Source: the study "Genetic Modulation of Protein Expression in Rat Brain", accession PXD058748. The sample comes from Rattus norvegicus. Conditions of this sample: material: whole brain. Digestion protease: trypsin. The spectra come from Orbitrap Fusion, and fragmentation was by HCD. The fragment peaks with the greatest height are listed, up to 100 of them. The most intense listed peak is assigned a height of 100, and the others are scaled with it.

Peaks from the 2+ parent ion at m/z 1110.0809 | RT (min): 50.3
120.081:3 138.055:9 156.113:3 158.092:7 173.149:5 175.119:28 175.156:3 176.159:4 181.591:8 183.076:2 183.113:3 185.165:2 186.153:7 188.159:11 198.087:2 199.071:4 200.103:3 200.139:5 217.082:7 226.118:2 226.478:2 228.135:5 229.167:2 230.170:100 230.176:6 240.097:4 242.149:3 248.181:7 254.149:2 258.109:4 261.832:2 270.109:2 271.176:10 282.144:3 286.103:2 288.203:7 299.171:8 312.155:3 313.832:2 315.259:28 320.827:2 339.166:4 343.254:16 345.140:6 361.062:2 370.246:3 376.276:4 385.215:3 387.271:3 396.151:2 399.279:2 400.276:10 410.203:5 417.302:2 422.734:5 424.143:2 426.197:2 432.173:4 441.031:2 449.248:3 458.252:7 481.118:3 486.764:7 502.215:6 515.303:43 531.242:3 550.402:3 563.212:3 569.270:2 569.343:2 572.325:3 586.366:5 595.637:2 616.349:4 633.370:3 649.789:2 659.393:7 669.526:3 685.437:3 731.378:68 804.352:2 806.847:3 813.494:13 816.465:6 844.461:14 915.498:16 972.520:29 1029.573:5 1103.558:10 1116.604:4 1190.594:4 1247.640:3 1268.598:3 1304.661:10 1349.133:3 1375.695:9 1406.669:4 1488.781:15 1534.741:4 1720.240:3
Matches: {"[TMT6plex]-IGDTDLAGMSSEQVAQVLR": "almost certain, 99%"}
Formula: C90[13C]4H160N25[15N]O33S
Theoretical neutral mass: 2218.1466 Da
Share of listed intensity explained: 72%
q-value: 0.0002
Source protein: Multiple PDZ domain protein (Mpdz, O55164)
Taxon: Rattus norvegicus
Order not fixed by the main ion series: S11-E12, A15-Q16
Explained peaks:
cleaved tag: 230.17
b5: 731.38
b3: 515.30
b8: 972.52
y1: 175.12
a1: 315.26
b1: 343.25
b7: 915.50
y14: 1488.78
b6: 844.46
y7: 813.49
y2-NH3: 271.18
b2: 400.28
b9: 1103.56
y12: 1304.66
y13: 1375.70
int. QVA: 299.17
y2: 288.20
y1-NH3: 158.09
int. DT: 217.08
a6: 816.47
int. SEQ: 345.14
y5: 586.37
int. QV-CO: 200.14
y9: 1029.57
int. QV: 228.14
int. SSEQ: 432.17
b10: 1190.59
y10: 1116.60
int. EQ-H2O: 240.10
int. DT-H2O: 199.07
int. EQ: 258.11
b12: 1406.67
b4: 616.35
int. AQ: 200.10
int. LAG: 242.15
y3: 387.27
y6: 685.44
y11: 1247.64
y3-NH3: 370.25
y5-NH3: 569.34